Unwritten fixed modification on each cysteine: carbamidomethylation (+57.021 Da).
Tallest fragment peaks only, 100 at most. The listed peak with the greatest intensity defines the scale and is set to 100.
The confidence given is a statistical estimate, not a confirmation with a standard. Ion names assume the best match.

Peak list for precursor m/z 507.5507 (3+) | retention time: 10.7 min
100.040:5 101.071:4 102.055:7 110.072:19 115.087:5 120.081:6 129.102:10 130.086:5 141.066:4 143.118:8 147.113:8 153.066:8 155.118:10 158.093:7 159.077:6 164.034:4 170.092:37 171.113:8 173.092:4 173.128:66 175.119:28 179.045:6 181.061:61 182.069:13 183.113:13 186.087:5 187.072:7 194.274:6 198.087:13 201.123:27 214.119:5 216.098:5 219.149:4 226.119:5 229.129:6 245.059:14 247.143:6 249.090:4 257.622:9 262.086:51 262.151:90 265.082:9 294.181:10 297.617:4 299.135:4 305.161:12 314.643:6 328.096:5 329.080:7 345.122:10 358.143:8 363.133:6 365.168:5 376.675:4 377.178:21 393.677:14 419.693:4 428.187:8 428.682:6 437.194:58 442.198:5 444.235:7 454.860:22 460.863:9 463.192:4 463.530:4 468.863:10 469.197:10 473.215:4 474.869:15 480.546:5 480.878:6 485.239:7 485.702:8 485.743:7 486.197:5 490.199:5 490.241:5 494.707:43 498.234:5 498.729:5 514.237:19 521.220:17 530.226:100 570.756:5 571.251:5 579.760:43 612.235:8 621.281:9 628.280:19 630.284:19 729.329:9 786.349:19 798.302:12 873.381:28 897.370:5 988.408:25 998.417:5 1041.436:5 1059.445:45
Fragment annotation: {"y1": 175.119, "y2": 262.151, "y3": 377.178, "y4": 514.237, "y4^2": 257.622, "y5": 628.280, "y5^2": 314.643, "y6": 729.329, "y6^2": 365.168, "y7": 786.349, "y7^2": 393.677, "y8": 873.381, "y8^2": 437.194, "y9": 988.408, "y9^2": 494.707, "y10": 1059.445, "y10^2": 530.226, "y11^2": 579.760, "y12^2": 630.284, "b2": 262.086, "b3": 363.133, "y1-NH3": 158.093, "y8-H2O^2": 428.187, "y8-NH3^2": 428.682, "y9-H2O^2": 485.702, "y9-NH3^2": 486.197, "y10-H2O": 1041.436, "y10-H2O^2": 521.220, "y11-H2O^2": 570.756, "y11-NH3^2": 571.251, "y12-H2O^2": 621.281, "b2-CH4SO": 198.087, "b2-NH3": 245.059, "b3-CH4SO": 299.135, "b3-H2O": 345.122, "internal GT-H2O": 141.066, "internal VA-CO": 143.118, "internal GT": 159.077, "internal VA": 171.113, "internal TV-CO": 173.128, "internal TV-H2O": 183.113, "internal AD": 187.072, "internal TV": 201.123, "internal TN": 216.098, "internal M(ox)T": 249.090, "immonium H": 110.072}
Best candidate: NM(ox)TVADSGTNHDSR
Assignment confidence: high, 99%
Modified residues: oxidation on M2; Chemical formula: C57H93N21O26S; Calculated monoisotopic mass: 1519.6321 Da; Precursor mass error: -1.2 ppm; Share of listed intensity explained: 67%; Backbone bonds with an ion: 12 of 13; Observed mass: 1519.630 Da

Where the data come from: Organism of origin: Homo sapiens. Enzyme: trypsin. The experiment used HCD for fragmentation.